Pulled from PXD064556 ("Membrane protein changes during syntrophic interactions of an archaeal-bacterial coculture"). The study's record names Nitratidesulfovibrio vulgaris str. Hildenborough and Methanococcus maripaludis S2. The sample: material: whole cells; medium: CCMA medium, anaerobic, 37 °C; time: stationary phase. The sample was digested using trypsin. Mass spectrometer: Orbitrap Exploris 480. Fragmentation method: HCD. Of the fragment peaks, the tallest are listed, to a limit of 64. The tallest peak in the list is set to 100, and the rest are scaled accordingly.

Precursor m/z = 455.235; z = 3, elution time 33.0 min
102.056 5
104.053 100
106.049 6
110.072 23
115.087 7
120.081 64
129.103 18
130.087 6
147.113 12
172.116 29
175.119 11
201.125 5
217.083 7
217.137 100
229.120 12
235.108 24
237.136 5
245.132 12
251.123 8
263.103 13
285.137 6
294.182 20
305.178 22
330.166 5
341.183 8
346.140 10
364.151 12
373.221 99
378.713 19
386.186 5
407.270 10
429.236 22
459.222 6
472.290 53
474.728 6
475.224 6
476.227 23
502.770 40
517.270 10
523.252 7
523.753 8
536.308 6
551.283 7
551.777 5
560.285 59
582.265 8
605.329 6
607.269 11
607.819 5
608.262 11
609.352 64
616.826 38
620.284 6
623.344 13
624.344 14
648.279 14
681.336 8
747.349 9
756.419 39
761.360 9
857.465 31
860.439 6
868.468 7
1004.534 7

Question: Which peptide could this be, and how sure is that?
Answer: MLDFTFHVPTR (confident, 99%)

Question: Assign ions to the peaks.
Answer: Imm-M at 104.053; Imm-H at 110.072; Imm-F at 120.081; y1 at 175.119; LD-CO internal at 201.125; a2 at 217.137; LD internal at 229.120; DF-CO internal at 235.108; HV internal at 237.136; b2 at 245.132; DF internal at 263.103; FH internal at 285.137; y5++ at 305.178; DFT-H2O internal at 346.140; DFT internal at 364.151; y3 at 373.221; y6++ at 378.713; TFH internal at 386.186; y7++ at 429.236; y4 at 472.290; y8++ at 502.770; y9-H2O++ at 551.283; y9-NH3++ at 551.777; y9++ at 560.285; y10-H2O++ at 607.819; y5 at 609.352; y10++ at 616.826; y6 at 756.419; y7 at 857.465; y8 at 1004.534